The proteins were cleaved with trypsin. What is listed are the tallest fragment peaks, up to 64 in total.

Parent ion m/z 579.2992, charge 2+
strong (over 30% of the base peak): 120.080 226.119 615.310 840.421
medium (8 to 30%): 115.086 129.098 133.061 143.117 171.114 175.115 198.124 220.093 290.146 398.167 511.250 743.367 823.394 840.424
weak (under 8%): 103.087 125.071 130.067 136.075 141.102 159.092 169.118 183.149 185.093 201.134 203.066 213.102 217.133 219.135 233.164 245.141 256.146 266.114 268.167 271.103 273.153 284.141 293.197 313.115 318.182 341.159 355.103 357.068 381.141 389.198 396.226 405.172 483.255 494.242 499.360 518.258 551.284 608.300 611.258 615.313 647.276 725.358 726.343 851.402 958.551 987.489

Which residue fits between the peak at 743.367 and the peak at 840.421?
The peaks are 97.054 apart, matching proline (P) with residue mass 97.053.

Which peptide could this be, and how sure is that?
GLFPQPLDDR, probability 99%

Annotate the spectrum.
y2 at 290.146; y3 at 405.172; y4 at 518.258; y5 at 615.310; y6 at 743.367; y7 at 840.421; y8 at 987.489; b2 at 171.114; b3 at 318.182; y6-H2O at 725.358; y6-NH3 at 726.343; y7-NH3 at 823.394; a2 at 143.117; int. PQ-CO at 198.124; int. PQ at 226.119; int. PQPLD at 551.284; Imm-F at 120.080

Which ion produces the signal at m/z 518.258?
At m/z 518.258: y4, corresponding to the last 4 residues (LDDR), charge 1+.

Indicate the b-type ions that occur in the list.
b2 and b3.

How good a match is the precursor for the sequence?
The calculated m/z is 579.3011, so the error is -3.3 ppm.

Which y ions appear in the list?
y2, y3, y4, y5, y6, y7 and y8.